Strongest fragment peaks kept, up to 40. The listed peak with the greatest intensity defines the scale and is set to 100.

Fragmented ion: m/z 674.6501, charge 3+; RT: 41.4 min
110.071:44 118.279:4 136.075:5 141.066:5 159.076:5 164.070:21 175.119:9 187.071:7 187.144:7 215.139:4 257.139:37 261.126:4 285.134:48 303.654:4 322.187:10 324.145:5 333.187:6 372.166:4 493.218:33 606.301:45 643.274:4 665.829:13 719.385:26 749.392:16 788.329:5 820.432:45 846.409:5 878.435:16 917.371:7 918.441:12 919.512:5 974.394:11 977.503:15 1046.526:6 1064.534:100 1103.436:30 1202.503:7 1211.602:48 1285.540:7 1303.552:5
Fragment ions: 820.432 [y(7)] | 606.301 [y(5)] | 493.218 [y(4)] | 1103.436 [b(10)] | 719.385 [y(6)] | 918.441 [y(16)^2] | 974.394 [b(9)] | 175.119 [y(1)] | 1202.503 [b(11)] | 187.071 [b(2)] | 1285.540 [b(12)-H2O] | 333.187 [y(3)] | 1303.552 [b(12)] | 159.076 [a(2)] | 846.409 [y(14)^2] | 643.274 [b(12)-H2O^2] | 303.654 [y(5)^2]
Candidates:
- ADGSWREGDEVTLIC[Carbamidomethyl]SAR (confident, 99%)
Modified residues: carbamidomethylation on C15 | Precursor mass error: +0.6 ppm | Protein match: Basal cell adhesion molecule (BCAM, P50895) | Neutral mass: 2020.928 Da | Residues whose order the peaks leave open: A1-D2, G3-S4, W5-D9, S16-A17
Probably mixed in: HFSVEGQLEFR/2 at m/z 674.84, with 285.134 [b(2)] | 322.187 [y(2)] | 372.166 [b(3)] | 749.392 [y(6)] | 878.435 [y(7)] | 977.503 [y(8)] | 1064.534 [y(9)] | 1211.602 [y(10)]

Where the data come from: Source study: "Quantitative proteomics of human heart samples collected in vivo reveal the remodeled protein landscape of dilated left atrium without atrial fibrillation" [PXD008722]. This one is from Homo sapiens. Sample details: material: right atrium biopsy; clinical group: mitral valve regurgitation; fraction: 1. Enzyme: trypsin. Acquisition details: instrument Q Exactive, fragmentation HCD.